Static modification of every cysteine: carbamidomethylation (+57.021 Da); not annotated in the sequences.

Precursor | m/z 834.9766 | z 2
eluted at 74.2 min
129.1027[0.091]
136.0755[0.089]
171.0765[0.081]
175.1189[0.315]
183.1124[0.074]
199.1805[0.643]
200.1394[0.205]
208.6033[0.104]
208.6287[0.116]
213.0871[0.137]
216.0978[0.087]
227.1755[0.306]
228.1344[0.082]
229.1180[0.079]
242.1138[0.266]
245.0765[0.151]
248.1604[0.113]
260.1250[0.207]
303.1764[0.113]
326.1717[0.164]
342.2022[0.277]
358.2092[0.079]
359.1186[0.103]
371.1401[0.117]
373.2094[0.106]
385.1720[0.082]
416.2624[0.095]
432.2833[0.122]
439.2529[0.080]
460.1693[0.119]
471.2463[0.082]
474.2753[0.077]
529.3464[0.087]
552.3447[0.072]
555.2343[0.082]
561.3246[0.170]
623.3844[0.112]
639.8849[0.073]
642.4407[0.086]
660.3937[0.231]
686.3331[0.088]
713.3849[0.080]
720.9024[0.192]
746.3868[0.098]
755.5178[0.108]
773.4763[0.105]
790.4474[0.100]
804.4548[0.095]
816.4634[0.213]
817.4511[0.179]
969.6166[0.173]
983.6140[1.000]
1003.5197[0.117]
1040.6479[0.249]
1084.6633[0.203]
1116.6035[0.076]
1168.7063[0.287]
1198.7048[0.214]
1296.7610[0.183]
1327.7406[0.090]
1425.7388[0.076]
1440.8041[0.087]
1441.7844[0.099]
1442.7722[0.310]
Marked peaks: {"y2 +TK": 248.1604, "y4 +AL": 432.2833, "y5 +E": 561.3246, "y6 +V": 660.3937, "y7 +I": 773.4763, "y9 +PL": 983.6140, "y10 +T": 1084.6633, "y11 +N": 1198.7048, "y12 +E": 1327.7406, "y13 +D": 1442.7722, "b2 +LL": 227.1755, "b3 +D": 342.2022, "b4 +E": 471.2463, "b6 +NT": 686.3331, "y1-H2O": 129.1027, "y13-NH3": 1425.7388, "a2": 199.1805, "int. NT": 216.0978, "int. LD": 229.1180, "int. DE": 245.0765, "int. DEN": 359.1186, "int. DENT": 460.1693}
Plausible peptides:
- LLDENTPLIVEALTK | secure
Molecular formula: C75H129N17O25
Calculated monoisotopic mass: 1667.9346 Da
Matched intensity: 46%
Backbone bonds with an ion: 10 of 14
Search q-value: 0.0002
Protein match: Aldehyde dehydrogenase (PSYICH_LOCUS2179, A0A9P0CL74)
Neutral mass: 1667.939 Da

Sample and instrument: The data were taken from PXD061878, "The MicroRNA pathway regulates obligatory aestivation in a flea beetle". The sample material stems from Psylliodes chrysocephalus. Sample conditions: material: whole body, adult females (pool of 4). Proteolysis was carried out with trypsin. Spectra were acquired by HCD fragmentation; the instrument was Q Exactive.